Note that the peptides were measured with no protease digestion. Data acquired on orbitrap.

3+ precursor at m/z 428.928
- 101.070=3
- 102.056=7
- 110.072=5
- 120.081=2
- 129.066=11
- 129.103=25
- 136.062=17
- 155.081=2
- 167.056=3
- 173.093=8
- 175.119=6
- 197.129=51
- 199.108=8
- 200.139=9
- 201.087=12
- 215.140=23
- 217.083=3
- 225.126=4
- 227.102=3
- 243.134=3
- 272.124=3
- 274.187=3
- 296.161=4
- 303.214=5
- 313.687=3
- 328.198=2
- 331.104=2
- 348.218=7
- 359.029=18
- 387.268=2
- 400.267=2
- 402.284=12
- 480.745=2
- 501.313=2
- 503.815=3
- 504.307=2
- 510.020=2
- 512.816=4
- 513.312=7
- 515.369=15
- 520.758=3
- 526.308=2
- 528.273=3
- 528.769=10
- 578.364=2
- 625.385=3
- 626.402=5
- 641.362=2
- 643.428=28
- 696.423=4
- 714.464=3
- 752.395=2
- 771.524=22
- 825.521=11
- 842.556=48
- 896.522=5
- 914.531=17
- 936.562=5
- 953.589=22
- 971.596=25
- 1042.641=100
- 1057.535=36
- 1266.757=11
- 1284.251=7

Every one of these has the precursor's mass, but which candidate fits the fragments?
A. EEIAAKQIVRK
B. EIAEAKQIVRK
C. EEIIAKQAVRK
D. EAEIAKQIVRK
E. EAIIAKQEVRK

B, i.e. EIAEAKQIVRK. The b and y ions that match come to 7 for A, 10 for B, 3 for C, 8 for D and 5 for E.

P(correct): 99%
Matched peaks: 101.070 = imm. Q; 102.056 = a_1; 129.103 = y_1-18; 173.093 = int(AE-28); 200.139 = int(AK); 201.087 = int(AE); 215.140 = a_2; 225.126 = b_2-18; 243.134 = b_2; 272.124 = int(AEA); 296.161 = b_3-18; 303.214 = y_2; 328.198 = int(AKQ); 348.218 = y_9^3; 402.284 = y_3; 512.816 = y_9-18^2; 513.312 = y_9-17^2; 515.369 = y_4; 578.364 = y_10^2; 626.402 = y_5-17; 643.428 = y_5; 752.395 = b_7-18; 771.524 = y_6; 825.521 = y_7-17; 842.556 = y_7; 953.589 = y_8-18; 971.596 = y_8; 1042.641 = y_9